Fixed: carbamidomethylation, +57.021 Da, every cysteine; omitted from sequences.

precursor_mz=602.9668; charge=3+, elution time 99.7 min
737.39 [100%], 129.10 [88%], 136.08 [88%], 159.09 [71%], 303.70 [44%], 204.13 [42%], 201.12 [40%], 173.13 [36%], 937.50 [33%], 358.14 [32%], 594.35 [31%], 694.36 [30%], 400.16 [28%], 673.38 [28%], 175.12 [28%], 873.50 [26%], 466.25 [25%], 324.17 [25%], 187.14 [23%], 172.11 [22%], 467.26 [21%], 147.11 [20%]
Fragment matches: {"147.11": "y1 +K", "204.13": "y2 +G", "737.39": "y7", "937.50": "y9 +SL", "400.16": "b5", "129.10": "y1-H2O", "673.38": "y7-CH4SO", "873.50": "y9-CH4SO", "358.14": "internal-MPE"}
Match: GGPGMPEMLSLSSM[Oxidation]IVGK (0.90)
Mods: oxidation on M14 | Elemental formula: C76H131N19O25S3 | Mass error: +3.3 ppm | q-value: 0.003 | Source protein: Dihydroxy-acid dehydratase (ilvD, Q8DRT7) | Protein positions: 446-463 | Observed mass: 1805.879 Da | Stretches of unproven order: G1-M5, P6-L9, S10-L11, S12-V16

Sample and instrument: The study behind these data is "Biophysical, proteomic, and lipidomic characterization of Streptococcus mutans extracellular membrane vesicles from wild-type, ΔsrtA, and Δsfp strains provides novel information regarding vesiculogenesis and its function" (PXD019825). organism=Streptococcus mutans serotype C. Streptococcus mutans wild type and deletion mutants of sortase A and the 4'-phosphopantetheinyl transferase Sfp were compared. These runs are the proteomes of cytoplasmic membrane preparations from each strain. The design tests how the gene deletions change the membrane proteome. Sample details: material: cytoplasmic membrane; medium: Terleckyj defined medium; genotype: srtA deletion. Proteins were cut into peptides with trypsin. Instrument | Q Exactive HF.